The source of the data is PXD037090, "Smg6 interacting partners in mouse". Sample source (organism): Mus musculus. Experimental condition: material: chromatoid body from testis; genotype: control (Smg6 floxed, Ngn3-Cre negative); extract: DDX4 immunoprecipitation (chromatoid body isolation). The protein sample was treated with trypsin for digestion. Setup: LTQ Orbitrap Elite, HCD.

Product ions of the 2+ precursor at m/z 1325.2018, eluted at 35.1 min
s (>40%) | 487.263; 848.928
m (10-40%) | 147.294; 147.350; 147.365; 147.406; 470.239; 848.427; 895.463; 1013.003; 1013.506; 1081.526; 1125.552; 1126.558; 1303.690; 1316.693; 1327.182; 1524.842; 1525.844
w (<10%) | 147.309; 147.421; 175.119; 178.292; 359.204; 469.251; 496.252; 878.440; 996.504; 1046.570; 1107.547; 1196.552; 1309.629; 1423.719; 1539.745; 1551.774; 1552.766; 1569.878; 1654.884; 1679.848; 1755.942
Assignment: LVALLDTLDRWIDETPPVDQPSR
Estimated confidence: probable
Elemental formula: C118H189N31O38 | Calculated mass: 2648.3810 Da | Precursor error: +3.0 ppm | Backbone bonds with an ion: 9 of 22 | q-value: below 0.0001 | Source protein: Serine/threonine-protein phosphatase 2A activator (Ptpa, P58389) | Protein positions: 77-99
Marked peaks: 175.119 y_1 | 359.204 y_3 | 487.263 y_4 | 895.463 y_8 | 996.504 y_9 | 1125.552 y_10 | 1539.745 y_13 | 848.427 y_14 2+ | 1013.003 y_17 2+ | 1524.842 b_13 | 469.251 y_4-H2O | 470.239 y_4-NH3 | 878.440 y_8-NH3 | 1107.547 y_10-H2O | 1316.693 p-NH3 2+ | 1126.558 y_10 isotope | 1525.844 b_13 isotope